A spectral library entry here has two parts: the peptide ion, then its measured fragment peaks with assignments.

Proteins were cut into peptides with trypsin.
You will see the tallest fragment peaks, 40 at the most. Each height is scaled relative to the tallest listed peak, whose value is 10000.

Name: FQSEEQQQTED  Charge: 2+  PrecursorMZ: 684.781
BEGIN PEAKS
101.070|2925 imm(Q)
102.053|2333 imm(E)
110.072|1538
120.081|8530 imm(F)
129.083|2061
165.102|4070
203.103|2915 int TE-CO
212.103|1807
213.082|1003
217.089|1165
227.066|1017
231.097|4773 int TE
240.098|2756
245.077|7188 y2-H2O
257.123|1859 int QQ
259.110|1982 b2-NH3
263.088|1133 y2
267.082|2017
276.135|6030 b2
323.133|1251
341.125|1393
346.124|2094 y3-H2O
363.159|1538 b3
368.155|1488
382.184|2394
410.178|2410
456.172|1685
474.187|3708 y4-H2O
492.205|1549 b4
585.221|1537
602.242|2922 y5-H2O
621.245|1757 b5
638.279|1080
713.274|1335
730.300|1813 y6-H2O
749.309|2118 b6
813.334|1100
877.368|1584 b7
960.527|10000
1367.651|4470
END PEAKS
Estimated probability: 0.99

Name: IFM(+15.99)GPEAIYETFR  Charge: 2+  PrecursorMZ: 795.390
BEGIN PEAKS
110.072|2690
120.080|4150 imm(F)
129.099|4390
132.091|964
136.075|1724 imm(Y)
147.112|1204
157.124|1041
159.092|1056
169.115|1205
174.157|1780
175.112|1043
185.128|1548 int AI
187.119|1225
199.095|1131
214.095|1266
230.111|1948
233.165|2024 a2
244.122|1132
247.111|820
258.122|914
259.132|1305
261.153|1846
423.236|1088 y3
667.310|1068
685.334|938
713.305|1625
715.341|3452 y5
724.381|1096
731.436|2483
749.371|1119
777.387|1519
828.425|2549 y6
899.462|2472 y7
1125.557|5383 y9
1131.594|825
1182.579|10000 y10
1265.610|1068
1265.619|1594 y11-CH4SO
1329.643|1487
1571.803|850
END PEAKS
Estimated probability: 0.99

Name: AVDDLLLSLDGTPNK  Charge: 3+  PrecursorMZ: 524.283
BEGIN PEAKS
110.071|1598
120.081|1748
129.099|3501
143.115|9019
147.113|2100 y1
171.113|2896 b2
173.128|4490 int LS-CO
187.108|3391
201.123|2734 int LS
212.105|1576 int PN
229.128|1654
341.183|1592 y3-NH3
344.146|4675 int DDL
358.209|10000 y3
401.167|1709 b4
415.174|1978
432.210|2262
451.252|2279
457.230|2136 int DDLL
460.216|2832
469.231|1428
479.242|4043
497.254|3215
507.240|3320
514.251|2698 b5
516.277|4133 y5
528.265|1869
547.363|1292
595.499|3247
613.293|1741 y6-H2O
627.334|2051 b6
631.304|9561 y6
679.506|1921
744.394|2971 y7
773.431|2271
812.431|2147
831.420|6929 y8
873.504|2529
944.496|2620 y9
1010.565|1302
END PEAKS
Estimated probability: 0.99